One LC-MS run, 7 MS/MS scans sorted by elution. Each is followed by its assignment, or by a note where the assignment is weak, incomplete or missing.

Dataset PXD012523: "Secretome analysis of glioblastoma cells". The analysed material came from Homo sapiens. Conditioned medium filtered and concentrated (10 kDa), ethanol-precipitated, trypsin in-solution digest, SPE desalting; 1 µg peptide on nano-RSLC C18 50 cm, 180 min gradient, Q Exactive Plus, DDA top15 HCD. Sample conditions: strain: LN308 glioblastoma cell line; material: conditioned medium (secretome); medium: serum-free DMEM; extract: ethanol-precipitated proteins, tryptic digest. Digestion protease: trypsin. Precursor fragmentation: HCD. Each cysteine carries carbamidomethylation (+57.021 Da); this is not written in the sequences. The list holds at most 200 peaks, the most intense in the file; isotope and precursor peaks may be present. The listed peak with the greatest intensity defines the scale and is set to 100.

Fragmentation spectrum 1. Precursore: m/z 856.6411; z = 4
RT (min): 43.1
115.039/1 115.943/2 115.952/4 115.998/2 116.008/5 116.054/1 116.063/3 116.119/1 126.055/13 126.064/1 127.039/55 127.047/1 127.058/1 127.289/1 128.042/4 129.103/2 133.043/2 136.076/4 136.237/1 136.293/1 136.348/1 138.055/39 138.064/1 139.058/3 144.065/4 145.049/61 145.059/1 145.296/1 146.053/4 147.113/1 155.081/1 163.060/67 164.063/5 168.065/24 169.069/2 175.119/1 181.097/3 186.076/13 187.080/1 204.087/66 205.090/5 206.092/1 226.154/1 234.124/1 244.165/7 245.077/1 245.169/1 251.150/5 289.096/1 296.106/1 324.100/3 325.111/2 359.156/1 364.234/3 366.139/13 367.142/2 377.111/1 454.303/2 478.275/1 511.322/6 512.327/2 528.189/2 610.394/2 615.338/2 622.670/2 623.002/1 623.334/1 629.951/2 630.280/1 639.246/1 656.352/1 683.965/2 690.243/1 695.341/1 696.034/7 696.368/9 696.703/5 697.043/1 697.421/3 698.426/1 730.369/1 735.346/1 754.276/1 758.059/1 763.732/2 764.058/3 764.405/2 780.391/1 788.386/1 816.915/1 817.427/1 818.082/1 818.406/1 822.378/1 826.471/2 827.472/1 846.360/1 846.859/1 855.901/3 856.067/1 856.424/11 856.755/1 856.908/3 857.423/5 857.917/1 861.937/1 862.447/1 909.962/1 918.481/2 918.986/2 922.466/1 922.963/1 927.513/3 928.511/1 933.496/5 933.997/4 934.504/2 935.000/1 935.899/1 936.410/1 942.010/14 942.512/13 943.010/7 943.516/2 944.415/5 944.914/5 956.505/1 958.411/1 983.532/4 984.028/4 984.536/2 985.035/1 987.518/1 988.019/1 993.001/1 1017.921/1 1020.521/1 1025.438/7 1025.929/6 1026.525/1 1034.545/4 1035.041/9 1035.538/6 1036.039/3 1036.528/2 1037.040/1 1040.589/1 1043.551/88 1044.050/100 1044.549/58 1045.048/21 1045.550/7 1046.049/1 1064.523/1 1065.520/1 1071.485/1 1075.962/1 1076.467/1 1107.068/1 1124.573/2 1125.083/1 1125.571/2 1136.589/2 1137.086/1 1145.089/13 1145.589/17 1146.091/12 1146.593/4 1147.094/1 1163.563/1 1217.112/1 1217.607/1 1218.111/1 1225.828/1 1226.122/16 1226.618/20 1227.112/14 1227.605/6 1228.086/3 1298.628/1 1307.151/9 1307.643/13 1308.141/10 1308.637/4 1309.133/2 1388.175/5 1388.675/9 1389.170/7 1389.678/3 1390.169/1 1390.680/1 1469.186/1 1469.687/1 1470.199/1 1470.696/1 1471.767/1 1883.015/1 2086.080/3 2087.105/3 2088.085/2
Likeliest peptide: LHINHNN(HexNAc2Hex7)LTESVGPLPK (prob. 0.90)
Mass error: +0.2 ppm; Residues the ladder does not order: L1-H2, N6-L8, P14-L15, P16-K17
Peak annotations:
  129.103 y1-H2O+
  138.055 HexNAc fragment
  139.058 HexNAc fragment isotope
  144.065 HexNAc fragment
  155.081 internal GP
  168.065 HexNAc-2H2O
  169.069 HexNAc-2H2O isotope
  186.076 HexNAc-H2O
  187.080 HexNAc-H2O isotope
  204.087 HexNAc
  205.090 HexNAc isotope
  206.092 HexNAc 2nd isotope
  226.154 y2-H2O+
  244.165 y2+
  245.169 y2+ isotope
  251.150 b2+
  364.234 b3+
  366.139 HexHexNAc
  367.142 HexHexNAc isotope
  454.303 y4+
  478.275 b4+
  511.322 y5+
  512.327 y5+ isotope
  528.189 Hex2HexNAc
  610.394 y6+
  615.338 b5+
  696.034 Y1+++
  696.368 Y1+++ isotope
  696.703 Y1+++ 2nd isotope
  697.043 Y1+++ 3rd isotope
  697.421 y7+
  698.426 y7+ isotope
  763.732 Y2+++
  826.471 y8+
  827.472 y8+ isotope
  927.513 y9+
  928.511 a8+
  942.010 Y0++
  942.512 Y0++ isotope
  943.010 Y0++ 2nd isotope
  943.516 Y0++ 3rd isotope
  956.505 b8+
  1043.551 Y1++
  1044.050 Y1++ isotope
  1044.549 Y1++ 2nd isotope
  1045.048 Y1++ 3rd isotope
  1145.089 Y2++
  1145.589 Y2++ isotope
  1146.091 Y2++ 2nd isotope
  1146.593 Y2++ 3rd isotope
  1226.122 Y3++
  1226.618 Y3++ isotope
  1227.112 Y3++ 2nd isotope
  1227.605 Y3++ 3rd isotope
  1307.151 Y4++
  1307.643 Y4++ isotope
  1308.141 Y4++ 2nd isotope
  1308.637 Y4++ 3rd isotope
  1388.175 Y5++
  1388.675 Y5++ isotope
  1389.170 Y5++ 2nd isotope
  1389.678 Y5++ 3rd isotope
  2086.080 Y1+

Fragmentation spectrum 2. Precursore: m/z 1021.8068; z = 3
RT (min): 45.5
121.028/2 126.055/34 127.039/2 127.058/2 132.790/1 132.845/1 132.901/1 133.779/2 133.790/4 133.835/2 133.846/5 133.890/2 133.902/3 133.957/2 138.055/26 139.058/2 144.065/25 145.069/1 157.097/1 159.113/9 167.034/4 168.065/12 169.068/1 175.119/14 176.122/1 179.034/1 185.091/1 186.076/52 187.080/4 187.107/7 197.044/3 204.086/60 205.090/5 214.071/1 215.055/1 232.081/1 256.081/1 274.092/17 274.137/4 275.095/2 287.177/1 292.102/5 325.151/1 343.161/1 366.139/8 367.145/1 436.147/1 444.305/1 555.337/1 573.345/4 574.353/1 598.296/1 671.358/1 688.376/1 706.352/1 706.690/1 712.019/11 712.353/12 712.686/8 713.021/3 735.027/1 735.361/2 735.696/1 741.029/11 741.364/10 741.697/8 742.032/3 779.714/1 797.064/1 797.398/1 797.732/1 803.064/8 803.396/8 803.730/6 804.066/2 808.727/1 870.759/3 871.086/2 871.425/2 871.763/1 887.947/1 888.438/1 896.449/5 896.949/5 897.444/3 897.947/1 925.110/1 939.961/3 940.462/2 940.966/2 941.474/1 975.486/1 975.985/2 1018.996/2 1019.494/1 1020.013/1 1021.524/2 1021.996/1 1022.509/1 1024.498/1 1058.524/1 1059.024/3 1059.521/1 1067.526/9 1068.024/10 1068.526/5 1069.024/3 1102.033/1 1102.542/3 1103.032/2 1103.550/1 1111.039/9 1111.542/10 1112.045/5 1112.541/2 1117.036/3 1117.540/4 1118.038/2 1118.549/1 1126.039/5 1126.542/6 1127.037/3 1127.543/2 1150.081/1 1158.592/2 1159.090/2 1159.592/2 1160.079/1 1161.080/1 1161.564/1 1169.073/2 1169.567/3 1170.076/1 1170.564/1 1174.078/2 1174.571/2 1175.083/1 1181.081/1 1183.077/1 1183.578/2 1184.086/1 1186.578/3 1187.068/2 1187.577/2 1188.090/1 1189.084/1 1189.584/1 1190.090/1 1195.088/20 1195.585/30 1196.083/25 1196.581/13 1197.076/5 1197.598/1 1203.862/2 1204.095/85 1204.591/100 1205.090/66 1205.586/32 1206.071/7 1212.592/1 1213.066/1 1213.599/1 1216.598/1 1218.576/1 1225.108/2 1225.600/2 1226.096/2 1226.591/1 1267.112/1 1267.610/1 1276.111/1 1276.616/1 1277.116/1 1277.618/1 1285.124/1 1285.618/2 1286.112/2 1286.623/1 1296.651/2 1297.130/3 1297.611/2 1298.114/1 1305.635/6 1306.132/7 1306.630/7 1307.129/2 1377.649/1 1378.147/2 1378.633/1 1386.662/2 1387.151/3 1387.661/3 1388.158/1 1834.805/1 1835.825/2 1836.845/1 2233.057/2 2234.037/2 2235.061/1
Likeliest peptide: SVSPSASPVVCYQSNRDELRR with O-linked sugar of composition HexNAc1Hex1NeuAc1 (+656.228 Da) (unlocalised) (prob. 0.90)
Peak annotations:
  138.055 HexNAc fragment
  139.058 HexNAc fragment isotope
  144.065 HexNAc fragment
  145.069 HexNAc fragment isotope
  157.097 internal SP-CO
  159.113 a2+
  168.065 HexNAc-2H2O
  169.068 HexNAc-2H2O isotope
  175.119 y1+
  176.122 y1+ isotope
  185.091 internal SP
  186.076 HexNAc-H2O
  187.080 HexNAc-H2O isotope
  187.107 b2+
  204.086 HexNAc
  205.090 HexNAc isotope
  274.092 NeuAc-H2O
  274.137 b3+
  275.095 NeuAc-H2O isotope
  287.177 y4++
  292.102 NeuAc
  343.161 internal SPSA
  366.139 HexHexNAc
  367.145 HexHexNAc isotope
  444.305 y3+
  555.337 y4-H2O+
  573.345 y4+
  574.353 y4+ isotope
  688.376 y5+
  712.019 y18+++
  712.353 y18+++ isotope
  712.686 y18+++ 2nd isotope
  713.021 y18+++ 3rd isotope
  741.029 y19+++
  741.364 y19+++ isotope
  741.697 y19+++ 2nd isotope
  742.032 y19+++ 3rd isotope
  803.064 Y0+++
  803.396 Y0+++ isotope
  803.730 Y0+++ 2nd isotope
  804.066 Y0+++ 3rd isotope
  870.759 Y1+++
  871.086 Y1+++ isotope
  871.425 Y1+++ 2nd isotope
  871.763 Y1+++ 3rd isotope
  896.449 y14++
  896.949 y14++ isotope
  897.444 y14++ 2nd isotope
  897.947 y14++ 3rd isotope
  939.961 y15++
  940.462 y15++ isotope
  940.966 y15++ 2nd isotope
  941.474 y15++ 3rd isotope
  975.486 y16++
  975.985 y16++ isotope
  1018.996 y17++
  1019.494 y17++ isotope
  1058.524 y18-H2O++
  1059.024 y18-NH3++
  1059.521 y18-NH3++ isotope
  1067.526 y18++
  1068.024 y18++ isotope
  1068.526 y18++ 2nd isotope
  1069.024 y18++ 3rd isotope
  1102.033 y19-H2O++
  1102.542 y19-H2O++ isotope
  1111.039 y19++
  1111.542 y19++ isotope
  1112.045 y19++ 2nd isotope
  1112.541 y19++ 3rd isotope
  1117.036 b20++
  1117.540 b20++ isotope
  1118.038 b20++ 2nd isotope
  1118.549 b20++ 3rd isotope
  1204.095 Y0++
  1204.591 Y0++ isotope
  1205.090 Y0++ 2nd isotope
  1205.586 Y0++ 3rd isotope
  1305.635 Y1++
  1306.132 Y1++ isotope
  1306.630 Y1++ 2nd isotope
  1307.129 Y1++ 3rd isotope
  2233.057 b20+

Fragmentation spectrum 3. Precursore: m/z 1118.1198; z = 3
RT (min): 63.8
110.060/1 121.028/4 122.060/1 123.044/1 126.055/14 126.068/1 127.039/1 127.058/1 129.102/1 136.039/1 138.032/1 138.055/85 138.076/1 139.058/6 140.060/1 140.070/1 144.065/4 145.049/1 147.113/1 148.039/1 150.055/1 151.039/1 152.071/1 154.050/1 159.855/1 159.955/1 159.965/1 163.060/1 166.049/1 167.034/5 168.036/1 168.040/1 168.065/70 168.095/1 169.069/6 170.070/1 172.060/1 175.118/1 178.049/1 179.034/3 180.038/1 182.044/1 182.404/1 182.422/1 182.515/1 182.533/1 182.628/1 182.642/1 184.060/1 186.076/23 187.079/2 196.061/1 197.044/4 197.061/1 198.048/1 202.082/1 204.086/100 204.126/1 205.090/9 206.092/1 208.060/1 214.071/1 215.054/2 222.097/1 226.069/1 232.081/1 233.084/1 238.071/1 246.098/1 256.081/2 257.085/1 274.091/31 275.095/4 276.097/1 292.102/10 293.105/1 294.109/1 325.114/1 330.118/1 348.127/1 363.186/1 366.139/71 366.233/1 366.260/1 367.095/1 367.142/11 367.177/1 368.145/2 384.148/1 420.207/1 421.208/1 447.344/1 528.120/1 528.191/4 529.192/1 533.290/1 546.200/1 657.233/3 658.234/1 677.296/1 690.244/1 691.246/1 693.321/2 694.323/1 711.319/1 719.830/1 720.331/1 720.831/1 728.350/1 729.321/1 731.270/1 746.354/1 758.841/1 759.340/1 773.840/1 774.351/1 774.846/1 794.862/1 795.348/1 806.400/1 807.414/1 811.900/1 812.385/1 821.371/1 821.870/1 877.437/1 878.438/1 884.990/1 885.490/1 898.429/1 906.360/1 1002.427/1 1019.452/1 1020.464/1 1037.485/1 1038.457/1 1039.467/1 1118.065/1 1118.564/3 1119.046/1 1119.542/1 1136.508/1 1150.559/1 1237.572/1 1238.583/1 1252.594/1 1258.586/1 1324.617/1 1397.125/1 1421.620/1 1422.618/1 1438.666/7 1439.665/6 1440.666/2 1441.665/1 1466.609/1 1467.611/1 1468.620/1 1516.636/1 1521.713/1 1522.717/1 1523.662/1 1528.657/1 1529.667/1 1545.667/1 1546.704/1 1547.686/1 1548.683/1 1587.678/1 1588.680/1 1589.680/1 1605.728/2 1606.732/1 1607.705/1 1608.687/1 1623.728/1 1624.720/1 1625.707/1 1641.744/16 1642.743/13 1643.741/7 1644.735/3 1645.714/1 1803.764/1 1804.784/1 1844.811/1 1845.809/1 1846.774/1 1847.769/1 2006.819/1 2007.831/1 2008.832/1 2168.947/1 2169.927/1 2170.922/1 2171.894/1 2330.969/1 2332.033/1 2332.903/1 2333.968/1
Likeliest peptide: no peptide assigned

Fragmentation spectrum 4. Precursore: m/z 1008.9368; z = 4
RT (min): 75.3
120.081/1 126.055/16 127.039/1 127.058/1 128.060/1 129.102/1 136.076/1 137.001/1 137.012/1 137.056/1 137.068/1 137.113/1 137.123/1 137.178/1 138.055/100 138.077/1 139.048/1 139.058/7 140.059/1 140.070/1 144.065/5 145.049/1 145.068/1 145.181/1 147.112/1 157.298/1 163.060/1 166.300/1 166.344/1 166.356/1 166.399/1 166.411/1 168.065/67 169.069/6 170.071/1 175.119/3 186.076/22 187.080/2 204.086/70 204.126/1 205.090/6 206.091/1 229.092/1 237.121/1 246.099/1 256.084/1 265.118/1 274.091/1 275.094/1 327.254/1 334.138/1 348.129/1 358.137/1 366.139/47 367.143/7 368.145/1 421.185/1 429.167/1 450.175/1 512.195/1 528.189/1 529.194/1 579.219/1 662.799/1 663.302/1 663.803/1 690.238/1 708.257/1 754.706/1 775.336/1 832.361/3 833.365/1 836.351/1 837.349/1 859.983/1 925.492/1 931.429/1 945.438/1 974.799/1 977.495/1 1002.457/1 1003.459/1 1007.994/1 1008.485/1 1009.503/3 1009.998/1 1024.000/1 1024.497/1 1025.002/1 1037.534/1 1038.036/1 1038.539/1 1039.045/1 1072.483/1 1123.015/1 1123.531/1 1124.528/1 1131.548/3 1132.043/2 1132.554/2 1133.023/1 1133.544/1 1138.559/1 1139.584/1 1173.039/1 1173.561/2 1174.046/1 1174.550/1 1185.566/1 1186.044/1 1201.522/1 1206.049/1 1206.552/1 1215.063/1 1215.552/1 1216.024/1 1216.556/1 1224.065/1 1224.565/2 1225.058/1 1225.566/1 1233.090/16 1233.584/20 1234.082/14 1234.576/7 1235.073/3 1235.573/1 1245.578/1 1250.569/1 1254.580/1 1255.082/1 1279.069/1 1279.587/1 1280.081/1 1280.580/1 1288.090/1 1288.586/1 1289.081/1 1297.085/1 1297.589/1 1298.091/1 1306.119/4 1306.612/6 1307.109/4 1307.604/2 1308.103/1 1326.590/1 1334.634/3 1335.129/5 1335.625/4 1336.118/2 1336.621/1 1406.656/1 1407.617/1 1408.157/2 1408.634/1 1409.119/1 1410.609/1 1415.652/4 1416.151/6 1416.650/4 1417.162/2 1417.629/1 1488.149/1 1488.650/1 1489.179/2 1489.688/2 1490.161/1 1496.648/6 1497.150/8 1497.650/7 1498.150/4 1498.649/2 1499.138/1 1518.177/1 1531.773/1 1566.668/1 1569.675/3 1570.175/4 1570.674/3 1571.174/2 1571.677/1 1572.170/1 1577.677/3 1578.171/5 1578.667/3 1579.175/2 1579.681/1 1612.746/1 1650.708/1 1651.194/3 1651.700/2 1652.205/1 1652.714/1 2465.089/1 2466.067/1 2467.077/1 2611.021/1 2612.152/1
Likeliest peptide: unassigned

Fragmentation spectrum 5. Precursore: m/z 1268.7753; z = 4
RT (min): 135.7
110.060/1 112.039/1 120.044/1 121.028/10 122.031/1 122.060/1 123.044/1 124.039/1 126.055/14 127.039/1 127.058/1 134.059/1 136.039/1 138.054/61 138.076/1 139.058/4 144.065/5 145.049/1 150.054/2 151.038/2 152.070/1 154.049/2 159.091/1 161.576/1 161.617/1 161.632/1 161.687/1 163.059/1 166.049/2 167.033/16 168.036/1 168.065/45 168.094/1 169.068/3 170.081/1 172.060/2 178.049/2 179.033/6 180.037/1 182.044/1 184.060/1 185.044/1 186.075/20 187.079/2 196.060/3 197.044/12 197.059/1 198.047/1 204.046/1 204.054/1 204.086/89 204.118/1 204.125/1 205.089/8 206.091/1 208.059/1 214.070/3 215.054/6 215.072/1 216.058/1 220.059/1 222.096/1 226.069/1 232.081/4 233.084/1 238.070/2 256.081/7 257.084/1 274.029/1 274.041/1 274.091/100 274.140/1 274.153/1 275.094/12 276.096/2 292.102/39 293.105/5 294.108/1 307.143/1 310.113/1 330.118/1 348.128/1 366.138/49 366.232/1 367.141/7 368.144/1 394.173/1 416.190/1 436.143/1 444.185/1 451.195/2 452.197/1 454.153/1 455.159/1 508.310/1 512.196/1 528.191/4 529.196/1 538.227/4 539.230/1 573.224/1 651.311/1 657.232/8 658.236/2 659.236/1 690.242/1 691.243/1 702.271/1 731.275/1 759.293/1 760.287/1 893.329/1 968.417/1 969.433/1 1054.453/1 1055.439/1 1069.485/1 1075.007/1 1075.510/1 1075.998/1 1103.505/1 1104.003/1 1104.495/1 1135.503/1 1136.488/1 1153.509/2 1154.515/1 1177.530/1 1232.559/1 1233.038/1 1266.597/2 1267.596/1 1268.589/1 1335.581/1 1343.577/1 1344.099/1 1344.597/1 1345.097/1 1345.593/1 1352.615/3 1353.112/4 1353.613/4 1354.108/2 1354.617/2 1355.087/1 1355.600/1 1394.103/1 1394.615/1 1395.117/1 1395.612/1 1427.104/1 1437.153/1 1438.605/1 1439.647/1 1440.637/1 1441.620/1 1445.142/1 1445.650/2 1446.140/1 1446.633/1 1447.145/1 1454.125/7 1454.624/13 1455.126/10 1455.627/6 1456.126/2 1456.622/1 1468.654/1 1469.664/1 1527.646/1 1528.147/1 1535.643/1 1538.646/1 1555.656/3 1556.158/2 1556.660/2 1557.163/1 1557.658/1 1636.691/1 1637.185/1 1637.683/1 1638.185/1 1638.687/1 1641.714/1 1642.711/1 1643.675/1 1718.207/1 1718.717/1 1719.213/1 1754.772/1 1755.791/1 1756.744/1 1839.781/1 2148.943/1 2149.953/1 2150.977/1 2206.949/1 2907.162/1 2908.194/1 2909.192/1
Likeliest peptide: none found

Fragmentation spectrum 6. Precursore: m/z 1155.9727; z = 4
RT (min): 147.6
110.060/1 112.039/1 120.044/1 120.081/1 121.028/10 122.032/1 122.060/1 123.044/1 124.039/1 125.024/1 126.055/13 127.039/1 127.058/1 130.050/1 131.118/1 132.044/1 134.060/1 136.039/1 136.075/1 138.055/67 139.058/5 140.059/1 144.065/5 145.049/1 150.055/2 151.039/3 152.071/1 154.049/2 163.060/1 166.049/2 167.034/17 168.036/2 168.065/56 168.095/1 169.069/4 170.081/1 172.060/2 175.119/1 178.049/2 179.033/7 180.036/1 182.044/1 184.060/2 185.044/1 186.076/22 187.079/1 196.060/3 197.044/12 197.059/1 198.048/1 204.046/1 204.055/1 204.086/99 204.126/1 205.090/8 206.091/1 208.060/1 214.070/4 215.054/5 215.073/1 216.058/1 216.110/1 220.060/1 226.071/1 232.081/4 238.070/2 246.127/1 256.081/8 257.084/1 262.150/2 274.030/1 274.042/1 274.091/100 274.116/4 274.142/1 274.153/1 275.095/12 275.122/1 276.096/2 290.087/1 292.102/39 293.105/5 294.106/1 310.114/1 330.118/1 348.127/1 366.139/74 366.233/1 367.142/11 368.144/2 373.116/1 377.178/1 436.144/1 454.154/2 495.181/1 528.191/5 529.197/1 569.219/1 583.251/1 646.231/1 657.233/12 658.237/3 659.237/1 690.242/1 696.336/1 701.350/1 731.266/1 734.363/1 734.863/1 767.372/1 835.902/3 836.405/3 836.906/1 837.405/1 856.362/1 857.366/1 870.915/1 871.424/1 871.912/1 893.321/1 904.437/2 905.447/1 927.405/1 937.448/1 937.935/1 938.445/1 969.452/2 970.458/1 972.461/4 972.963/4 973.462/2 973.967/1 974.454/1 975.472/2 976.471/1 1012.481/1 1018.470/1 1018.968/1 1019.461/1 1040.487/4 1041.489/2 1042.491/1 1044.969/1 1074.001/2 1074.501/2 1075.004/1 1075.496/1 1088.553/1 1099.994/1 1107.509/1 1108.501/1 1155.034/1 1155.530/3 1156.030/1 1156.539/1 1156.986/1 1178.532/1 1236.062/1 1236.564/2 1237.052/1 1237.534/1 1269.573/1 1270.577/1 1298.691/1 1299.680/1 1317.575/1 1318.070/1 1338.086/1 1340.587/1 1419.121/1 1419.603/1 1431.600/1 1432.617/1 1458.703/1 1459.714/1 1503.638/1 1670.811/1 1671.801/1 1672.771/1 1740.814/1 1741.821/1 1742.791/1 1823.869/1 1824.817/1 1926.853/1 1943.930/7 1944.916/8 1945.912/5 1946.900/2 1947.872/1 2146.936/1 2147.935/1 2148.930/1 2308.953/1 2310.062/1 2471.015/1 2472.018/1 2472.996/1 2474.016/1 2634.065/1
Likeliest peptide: LCPDCPLLAPLNDSR, glycosylated (about 2880 Da of glycan, composition uncertain) (prob. 0.90)
Peak annotations:
  138.055 HexNAc fragment
  139.058 HexNAc fragment isotope
  140.059 HexNAc fragment 2nd isotope
  144.065 HexNAc fragment
  168.065 HexNAc-2H2O
  169.069 HexNAc-2H2O isotope
  186.076 HexNAc-H2O
  187.079 HexNAc-H2O isotope
  204.086 HexNAc
  205.090 HexNAc isotope
  206.091 HexNAc 2nd isotope
  262.150 y2+
  366.139 HexHexNAc
  367.142 HexHexNAc isotope
  368.144 HexHexNAc 2nd isotope
  373.116 internal CPD
  528.191 Hex2HexNAc
  529.197 Hex2HexNAc isotope
  583.251 internal PDCPL
  646.231 b5+
  696.336 internal PDCPLL
  856.362 b7+
  857.366 b7+ isotope
  969.452 b8+
  970.458 b8+ isotope
  972.461 Y1++
  972.963 Y1++ isotope
  973.462 Y1++ 2nd isotope
  973.967 Y1++ 3rd isotope
  1040.487 b9+
  1041.489 b9+ isotope
  1042.491 b9+ 2nd isotope
  1074.001 Y2++
  1074.501 Y2++ isotope
  1075.004 Y2++ 2nd isotope
  1075.496 Y2++ 3rd isotope
  1236.062 Y4++
  1236.564 Y4++ isotope
  1943.930 Y1+

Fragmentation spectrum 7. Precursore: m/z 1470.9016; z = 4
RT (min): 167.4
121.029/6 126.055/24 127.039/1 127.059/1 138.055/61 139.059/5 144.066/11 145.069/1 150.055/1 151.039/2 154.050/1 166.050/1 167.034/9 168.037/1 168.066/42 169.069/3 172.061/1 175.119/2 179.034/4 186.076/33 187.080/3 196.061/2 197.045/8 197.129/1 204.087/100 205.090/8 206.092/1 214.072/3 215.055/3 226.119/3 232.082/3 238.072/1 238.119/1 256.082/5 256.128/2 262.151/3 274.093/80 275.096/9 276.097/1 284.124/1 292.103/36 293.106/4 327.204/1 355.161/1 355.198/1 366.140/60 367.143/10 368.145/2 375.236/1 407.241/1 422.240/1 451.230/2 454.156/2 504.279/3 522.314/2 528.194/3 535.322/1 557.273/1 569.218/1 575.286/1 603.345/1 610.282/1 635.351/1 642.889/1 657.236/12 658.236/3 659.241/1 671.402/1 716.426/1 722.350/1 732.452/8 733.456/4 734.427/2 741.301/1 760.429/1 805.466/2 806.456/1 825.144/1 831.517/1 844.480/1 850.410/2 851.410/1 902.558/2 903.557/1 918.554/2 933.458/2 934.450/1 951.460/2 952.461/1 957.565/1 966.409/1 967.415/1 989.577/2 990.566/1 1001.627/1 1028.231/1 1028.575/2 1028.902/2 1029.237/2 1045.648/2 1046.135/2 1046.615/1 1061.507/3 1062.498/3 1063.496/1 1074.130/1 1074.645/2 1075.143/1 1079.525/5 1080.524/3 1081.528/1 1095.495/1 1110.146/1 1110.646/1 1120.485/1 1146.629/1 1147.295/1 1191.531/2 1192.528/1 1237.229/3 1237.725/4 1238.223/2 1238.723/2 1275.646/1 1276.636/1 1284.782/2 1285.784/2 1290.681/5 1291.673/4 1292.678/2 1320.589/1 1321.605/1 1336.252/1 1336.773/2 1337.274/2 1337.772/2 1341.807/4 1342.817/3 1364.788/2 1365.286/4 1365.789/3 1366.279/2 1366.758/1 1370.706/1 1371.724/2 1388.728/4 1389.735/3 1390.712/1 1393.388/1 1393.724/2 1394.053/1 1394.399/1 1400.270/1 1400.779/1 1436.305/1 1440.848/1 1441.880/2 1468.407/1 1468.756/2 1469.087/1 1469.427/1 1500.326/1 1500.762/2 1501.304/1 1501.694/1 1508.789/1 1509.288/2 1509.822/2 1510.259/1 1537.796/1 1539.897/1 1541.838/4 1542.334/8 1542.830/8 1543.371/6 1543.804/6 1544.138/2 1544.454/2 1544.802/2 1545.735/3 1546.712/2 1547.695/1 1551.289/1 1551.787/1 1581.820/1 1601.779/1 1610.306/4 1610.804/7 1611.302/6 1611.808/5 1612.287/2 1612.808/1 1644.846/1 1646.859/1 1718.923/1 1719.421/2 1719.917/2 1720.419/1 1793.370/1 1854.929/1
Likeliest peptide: VVHAVEVALATFNAESNGSYLQLVEISR with an N-glycan of about 2864 Da, composition not settled (prob. 0.90)
Peak annotations:
  138.055 HexNAc fragment
  139.059 HexNAc fragment isotope
  144.066 HexNAc fragment
  145.069 HexNAc fragment isotope
  168.066 HexNAc-2H2O
  169.069 HexNAc-2H2O isotope
  175.119 y1+
  186.076 HexNAc-H2O
  187.080 HexNAc-H2O isotope
  204.087 HexNAc
  205.090 HexNAc isotope
  206.092 HexNAc 2nd isotope
  262.151 y2+
  366.140 HexHexNAc
  367.143 HexHexNAc isotope
  368.145 HexHexNAc 2nd isotope
  407.241 internal VHAV
  504.279 y4+
  528.194 Hex2HexNAc
  603.345 y5+
  635.351 b6+
  716.426 y6+
  734.427 b7+
  805.466 b8+
  844.480 y7+
  918.554 b9+
  957.565 y8+
  989.577 b10+
  1508.789 Y0++
  1509.288 Y0++ isotope
  1610.306 Y1++
  1610.804 Y1++ isotope
  1611.302 Y1++ 2nd isotope
  1611.808 Y1++ 3rd isotope